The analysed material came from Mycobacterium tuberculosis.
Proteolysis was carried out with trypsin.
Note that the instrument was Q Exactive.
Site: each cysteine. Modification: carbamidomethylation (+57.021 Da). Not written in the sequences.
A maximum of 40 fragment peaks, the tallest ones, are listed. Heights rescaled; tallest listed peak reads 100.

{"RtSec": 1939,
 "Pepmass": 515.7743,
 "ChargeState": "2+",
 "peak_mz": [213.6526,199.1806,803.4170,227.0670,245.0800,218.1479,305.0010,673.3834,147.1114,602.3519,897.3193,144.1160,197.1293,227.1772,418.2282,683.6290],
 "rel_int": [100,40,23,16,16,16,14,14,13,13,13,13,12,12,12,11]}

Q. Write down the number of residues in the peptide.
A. It has 10 residues.

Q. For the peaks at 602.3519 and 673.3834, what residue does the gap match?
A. A residue mass of 71.0371, that of alanine (A), matches the observed gap of 71.0315.

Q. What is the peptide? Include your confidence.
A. EDLAAIEAAK (prob. 99%)

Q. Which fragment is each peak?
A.
m/z 227.0670: b2-H2O
m/z 245.0800: b2
m/z 218.1479: y2
m/z 673.3834: y7
m/z 147.1114: y1
m/z 602.3519: y6
m/z 418.2282: y4

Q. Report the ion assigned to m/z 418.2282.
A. m/z 418.2282 represents y4, namely the last 4 residues (EAAK), charge 1+.

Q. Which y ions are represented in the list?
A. y1, y2, y4, y6 and y7.

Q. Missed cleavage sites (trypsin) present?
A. It has none.

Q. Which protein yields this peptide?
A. Putative Mce associated membrane protein (ERS007681_03035, A0A0U0QJB0), residues 112 to 121 (shared; other genes: 7).